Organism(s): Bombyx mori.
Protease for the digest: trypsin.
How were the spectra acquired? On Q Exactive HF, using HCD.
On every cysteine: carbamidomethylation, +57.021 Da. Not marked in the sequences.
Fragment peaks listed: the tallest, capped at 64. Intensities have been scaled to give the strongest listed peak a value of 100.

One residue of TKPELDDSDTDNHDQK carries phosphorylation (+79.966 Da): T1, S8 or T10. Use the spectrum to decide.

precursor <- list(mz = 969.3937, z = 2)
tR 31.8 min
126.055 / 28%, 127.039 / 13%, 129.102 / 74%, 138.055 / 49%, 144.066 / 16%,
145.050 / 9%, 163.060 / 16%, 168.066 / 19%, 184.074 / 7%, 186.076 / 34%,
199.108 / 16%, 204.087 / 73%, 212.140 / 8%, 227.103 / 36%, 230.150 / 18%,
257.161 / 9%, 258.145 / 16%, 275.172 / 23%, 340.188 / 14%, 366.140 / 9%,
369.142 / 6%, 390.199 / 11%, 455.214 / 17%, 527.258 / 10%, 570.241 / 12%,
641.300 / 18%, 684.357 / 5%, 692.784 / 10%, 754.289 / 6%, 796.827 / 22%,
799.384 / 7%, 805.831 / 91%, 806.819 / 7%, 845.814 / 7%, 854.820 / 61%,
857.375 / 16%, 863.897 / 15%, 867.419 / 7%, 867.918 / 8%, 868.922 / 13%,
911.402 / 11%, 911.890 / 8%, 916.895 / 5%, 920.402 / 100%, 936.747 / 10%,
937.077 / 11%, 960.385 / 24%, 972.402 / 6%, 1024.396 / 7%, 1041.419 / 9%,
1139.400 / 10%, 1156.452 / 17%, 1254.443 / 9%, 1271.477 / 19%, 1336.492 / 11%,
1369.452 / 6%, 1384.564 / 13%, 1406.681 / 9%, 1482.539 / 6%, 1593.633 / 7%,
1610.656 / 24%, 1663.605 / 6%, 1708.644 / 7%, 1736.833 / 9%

TKPELDDS(ph)DTDNHDQK, modified at S8. Compatible with y7+ at 857.375 and y8+ at 972.402: S8. Not compatible: T10. What is seen for b2+ at 230.150, y14++ at 854.820 and y9+ at 1139.400 fits S8 and does not fit T1.

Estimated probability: 99%
Ion assignments: y1-H2O+ at 129.102 | int PE-CO at 199.108 | b2-H2O+ at 212.140 | int PE at 227.103 | b2+ at 230.150 | y2-H2O+ at 257.161 | y2-NH3+ at 258.145 | y2+ at 275.172 | int PEL at 340.188 | y3+ at 390.199 | int PELD at 455.214 | y4+ at 527.258 | int PELDD at 570.241 | y5+ at 641.300 | b6+ at 684.357 | y12-H3PO4++ at 692.784 | b7+ at 799.384 | y14-H3PO4++ at 805.831 | y14-H2O++ at 845.814 | y14++ at 854.820 | y7+ at 857.375 | p-H3PO4++ at 920.402 | p-H2O++ at 960.385 | y8+ at 972.402 | y9-H3PO4+ at 1041.419 | y9+ at 1139.400 | y10-H3PO4+ at 1156.452 | y11-H3PO4+ at 1271.477 | y11+ at 1369.452 | y12-H3PO4+ at 1384.564 | y12+ at 1482.539 | y14-H3PO4+ at 1610.656 | b14+ at 1663.605 | y14+ at 1708.644